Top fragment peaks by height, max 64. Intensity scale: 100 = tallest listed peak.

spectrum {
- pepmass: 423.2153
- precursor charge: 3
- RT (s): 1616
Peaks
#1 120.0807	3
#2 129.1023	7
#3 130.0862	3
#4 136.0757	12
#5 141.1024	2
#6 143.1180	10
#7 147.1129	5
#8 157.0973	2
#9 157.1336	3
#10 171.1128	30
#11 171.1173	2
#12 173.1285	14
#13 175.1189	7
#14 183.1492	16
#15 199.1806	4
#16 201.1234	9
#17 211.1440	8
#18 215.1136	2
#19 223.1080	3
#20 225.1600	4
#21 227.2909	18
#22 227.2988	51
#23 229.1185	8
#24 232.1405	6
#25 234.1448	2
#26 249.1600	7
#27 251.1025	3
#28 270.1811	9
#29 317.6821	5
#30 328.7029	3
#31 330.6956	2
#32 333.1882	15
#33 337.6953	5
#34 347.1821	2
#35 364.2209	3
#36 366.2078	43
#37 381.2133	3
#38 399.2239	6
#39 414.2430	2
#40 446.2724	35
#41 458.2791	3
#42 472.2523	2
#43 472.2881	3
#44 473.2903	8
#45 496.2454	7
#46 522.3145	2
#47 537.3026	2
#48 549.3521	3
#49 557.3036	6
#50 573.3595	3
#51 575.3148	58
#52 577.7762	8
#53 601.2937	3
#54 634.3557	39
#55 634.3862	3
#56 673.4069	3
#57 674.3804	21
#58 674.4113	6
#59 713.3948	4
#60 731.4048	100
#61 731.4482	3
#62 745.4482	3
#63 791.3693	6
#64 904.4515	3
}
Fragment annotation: y1 = 147.1129, y4 = 472.2523, y5 = 601.2937, y6 = 791.3693, y7 = 904.4515, y8^2 = 496.2454, y9^2 = 577.7762, y1-H2O = 129.1023, y1-NH3 = 130.0862, a2 = 249.1600, Y immonium = 136.0757
Call: IYSLW[+3.9949]EHSTK
Assignment confidence: about even, 40%
Could also be: none in contention

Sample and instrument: Species sampled: Homo sapiens. The digest was prepared with trypsin. The measurements used Orbitrap Exploris 480 as the mass spectrometer and HCD for fragmentation.